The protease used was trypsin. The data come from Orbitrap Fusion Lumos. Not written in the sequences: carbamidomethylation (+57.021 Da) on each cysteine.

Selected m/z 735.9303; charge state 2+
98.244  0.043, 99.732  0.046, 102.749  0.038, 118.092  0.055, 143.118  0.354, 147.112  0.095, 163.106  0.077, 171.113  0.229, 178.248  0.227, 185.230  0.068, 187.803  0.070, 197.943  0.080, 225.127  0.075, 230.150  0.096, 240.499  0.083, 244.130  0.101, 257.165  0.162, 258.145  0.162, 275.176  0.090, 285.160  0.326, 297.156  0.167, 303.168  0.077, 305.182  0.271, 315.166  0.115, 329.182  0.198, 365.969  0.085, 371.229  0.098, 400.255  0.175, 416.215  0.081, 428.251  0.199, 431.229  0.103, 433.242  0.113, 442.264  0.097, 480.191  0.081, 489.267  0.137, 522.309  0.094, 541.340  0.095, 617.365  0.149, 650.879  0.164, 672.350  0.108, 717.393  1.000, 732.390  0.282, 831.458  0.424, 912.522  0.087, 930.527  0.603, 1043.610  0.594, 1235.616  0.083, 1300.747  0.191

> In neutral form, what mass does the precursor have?
The m/z less the proton mass (1.00728), all multiplied by 2, is 1469.846 Da.

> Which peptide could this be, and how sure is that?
{"AVSGLIVVDKDLNK": 0.99}

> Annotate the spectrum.
143.118 → a2
147.112 → y1
171.113 → b2
230.150 → a3
244.130 → y2-NH3
258.145 → b3
297.156 → b4-H2O
315.166 → b4
371.229 → int SGLI
400.255 → a5
428.251 → b5
442.264 → int VVDK
489.267 → y4
522.309 → y9²⁺
541.340 → b6
617.365 → y5
650.879 → y12²⁺
732.390 → y6
831.458 → y7
912.522 → y8-H2O
930.527 → y8
1043.610 → y9
1300.747 → y12

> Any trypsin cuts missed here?
1 missed: after K10.

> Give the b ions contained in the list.
b2, b3, b4, b5 and b6.

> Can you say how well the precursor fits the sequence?
We calculate m/z 735.9299, so the error is +0.5 ppm.

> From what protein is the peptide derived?
GTP pyrophosphokinase (CTM50_06790, A0A2D3NBN9), residues 608 to 621; the same sequence is also encoded elsewhere (other genes: 10).